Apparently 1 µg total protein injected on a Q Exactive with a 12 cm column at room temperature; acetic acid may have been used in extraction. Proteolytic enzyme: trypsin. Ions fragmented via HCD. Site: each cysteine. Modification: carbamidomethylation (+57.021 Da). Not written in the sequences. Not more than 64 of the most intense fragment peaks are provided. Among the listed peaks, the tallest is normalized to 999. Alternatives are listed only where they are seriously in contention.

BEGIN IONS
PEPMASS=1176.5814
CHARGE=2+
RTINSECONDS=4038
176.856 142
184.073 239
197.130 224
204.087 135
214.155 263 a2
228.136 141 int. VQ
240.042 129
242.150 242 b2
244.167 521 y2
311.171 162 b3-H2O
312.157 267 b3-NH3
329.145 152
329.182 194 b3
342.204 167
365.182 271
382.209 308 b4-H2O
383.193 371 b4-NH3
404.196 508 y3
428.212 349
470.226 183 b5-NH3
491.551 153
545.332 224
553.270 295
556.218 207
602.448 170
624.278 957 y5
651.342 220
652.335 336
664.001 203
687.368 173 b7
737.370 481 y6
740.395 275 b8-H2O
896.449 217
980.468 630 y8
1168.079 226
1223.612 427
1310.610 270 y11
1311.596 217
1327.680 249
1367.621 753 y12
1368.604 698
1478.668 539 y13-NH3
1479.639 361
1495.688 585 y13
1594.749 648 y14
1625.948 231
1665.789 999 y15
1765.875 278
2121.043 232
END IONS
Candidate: QLSASTVAVQGSGWGWLGYCPK (very strong)
Calculated monoisotopic mass: 2351.1369 Da | Error: +4.8 ppm | Intensity explained: 58% | Neutral mass: 2351.148 Da | Order taken from the database: Q1-L2, A4-V7, S12-W14, G15-W16, G18-Y19, P21-K22